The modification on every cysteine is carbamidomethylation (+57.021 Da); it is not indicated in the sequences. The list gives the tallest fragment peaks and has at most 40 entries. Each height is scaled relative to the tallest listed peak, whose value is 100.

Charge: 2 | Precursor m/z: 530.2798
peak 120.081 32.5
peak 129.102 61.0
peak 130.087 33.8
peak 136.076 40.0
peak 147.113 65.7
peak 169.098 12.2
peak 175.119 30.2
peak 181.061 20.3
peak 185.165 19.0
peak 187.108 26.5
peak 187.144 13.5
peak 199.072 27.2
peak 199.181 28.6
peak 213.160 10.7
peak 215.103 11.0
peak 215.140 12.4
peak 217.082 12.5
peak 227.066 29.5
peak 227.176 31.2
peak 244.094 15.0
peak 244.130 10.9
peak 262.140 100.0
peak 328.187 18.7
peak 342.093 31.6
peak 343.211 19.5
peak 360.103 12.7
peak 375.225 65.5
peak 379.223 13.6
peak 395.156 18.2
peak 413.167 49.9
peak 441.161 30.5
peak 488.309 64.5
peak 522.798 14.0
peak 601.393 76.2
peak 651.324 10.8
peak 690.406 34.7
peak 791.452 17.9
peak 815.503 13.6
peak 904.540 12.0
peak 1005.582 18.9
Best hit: EDDVLLIDK (very strong)
PTMs: none; Formula: C46H78N10O18; Monoisotopic mass: 1058.5496 Da; Mass error: -4.3 ppm; Share of listed intensity explained: 63%; Cleavages seen: 6 of 8; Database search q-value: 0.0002; Order taken from the database: E1-D3
Marked peaks: 129.10 is y1-H2O+; 130.09 is y1-NH3+; 147.11 is y1+; 185.17 is int(VL-CO); 187.11 is int(DV-CO); 199.18 is int(LL-CO); 213.16 is int(VL); 215.10 is int(DV); 217.08 is a2+; 227.07 is b2-H2O+; 227.18 is int(LL); 244.13 is y2-H2O+; 262.14 is y2+; 328.19 is int(DVL); 342.09 is b3-H2O+; 360.10 is b3+; 375.23 is y3+; 441.16 is b4-H2O+; 488.31 is y4+; 601.39 is y5+

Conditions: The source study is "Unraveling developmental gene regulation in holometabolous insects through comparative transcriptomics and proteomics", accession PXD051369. This sample is of Bombyx mori origin. The sample: material: whole animal; time: egg, freshly laid (white); stage: egg. Proteins were cut into peptides with trypsin. These are HCD spectra acquired on Orbitrap Exploris 480.